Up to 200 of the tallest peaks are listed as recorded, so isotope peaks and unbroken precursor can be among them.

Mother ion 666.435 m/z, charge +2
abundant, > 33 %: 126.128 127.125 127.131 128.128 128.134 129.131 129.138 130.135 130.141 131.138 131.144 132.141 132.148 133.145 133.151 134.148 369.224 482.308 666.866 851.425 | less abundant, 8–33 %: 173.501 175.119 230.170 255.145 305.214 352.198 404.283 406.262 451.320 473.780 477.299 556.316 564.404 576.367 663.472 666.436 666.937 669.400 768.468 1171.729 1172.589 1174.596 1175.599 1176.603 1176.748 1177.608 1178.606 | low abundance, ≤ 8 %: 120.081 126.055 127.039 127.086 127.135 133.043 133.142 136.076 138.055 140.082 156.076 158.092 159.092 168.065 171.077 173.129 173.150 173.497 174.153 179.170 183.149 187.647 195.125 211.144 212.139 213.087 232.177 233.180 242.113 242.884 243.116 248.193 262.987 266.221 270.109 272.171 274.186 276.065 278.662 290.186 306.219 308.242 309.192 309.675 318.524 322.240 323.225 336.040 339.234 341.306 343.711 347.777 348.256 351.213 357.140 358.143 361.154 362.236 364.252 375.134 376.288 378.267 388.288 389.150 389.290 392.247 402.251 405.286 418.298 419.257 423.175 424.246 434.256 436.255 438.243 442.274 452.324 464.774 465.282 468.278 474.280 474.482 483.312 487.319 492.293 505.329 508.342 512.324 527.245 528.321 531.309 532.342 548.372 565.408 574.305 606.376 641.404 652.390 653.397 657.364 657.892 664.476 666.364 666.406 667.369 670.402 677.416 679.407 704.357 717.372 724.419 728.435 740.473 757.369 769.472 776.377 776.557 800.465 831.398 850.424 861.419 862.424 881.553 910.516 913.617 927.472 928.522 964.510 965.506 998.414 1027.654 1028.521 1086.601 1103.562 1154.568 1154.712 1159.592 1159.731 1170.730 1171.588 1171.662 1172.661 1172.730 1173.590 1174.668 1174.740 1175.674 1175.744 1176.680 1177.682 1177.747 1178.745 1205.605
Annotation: 126.13 = tag reporter | 127.13 = tag reporter | 127.13 = tag reporter | 127.14 = tag reporter | 128.13 = tag reporter | 128.13 = tag reporter | 129.13 = tag reporter | 129.14 = tag reporter | 130.14 = tag reporter | 130.14 = tag reporter | 131.14 = tag reporter | 131.14 = tag reporter | 132.14 = tag reporter | 132.15 = tag reporter | 133.14 = tag reporter | 133.15 = tag reporter | 133.15 = tag reporter | 134.15 = tag reporter | 305.21 = cleaved tag | 306.22 = cleaved tag M+1 | 362.24 = b1 | 419.26 = b2 | 451.32 = y1 | 452.32 = y1 M+1 | 528.32 = a3 | 556.32 = b3 | 564.40 = y2 | 565.41 = y2 M+1 | 641.40 = a4 | 663.47 = y3 | 664.48 = y3 M+1 | 666.44 = parent++ | 666.94 = parent++ M+1 | 669.40 = b4 | 670.40 = b4 M+1 | 740.47 = a5 | 768.47 = b5 | 769.47 = b5 M+1 | 776.56 = y4 | 881.55 = b6 | 913.62 = y5
Top hit: (+304.21)-GGHLVLK(+304.21)
Chance of being right: 98%
Could also be: none
Modifications: a TMTpro tag on the N-terminus and a TMTpro tag on K7 | Chemical formula: C49[13C]14H108N12[15N]4O14 | Calculated mass: 1330.8582 Da | Explained intensity: 60% | Bonds covered: 6 of 6 | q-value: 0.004 | Protein match: Transmembrane protein 143 (Tmem143, D3ZSD8) | Position in protein: 243-249 | Neutral mass: 1330.855 Da
Likely co-fragmented peptide: (+304.21)-TAVC(+57.02)DIPPR/2 at m/z 666.87, with 175.12 = y1 | 272.17 = y2 | 369.22 = y3 | 477.30 = b2 | 482.31 = y4 | 576.37 = b3 | 757.37 = y6 | 851.43 = b5 | 927.47 = y8 | 964.51 = b6

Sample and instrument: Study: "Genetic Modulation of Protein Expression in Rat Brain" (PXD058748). Sampled organism(s): Rattus norvegicus. Recorded for this sample: material: whole brain. Proteolysis was carried out with trypsin. How were the spectra acquired? On Orbitrap Fusion, using HCD.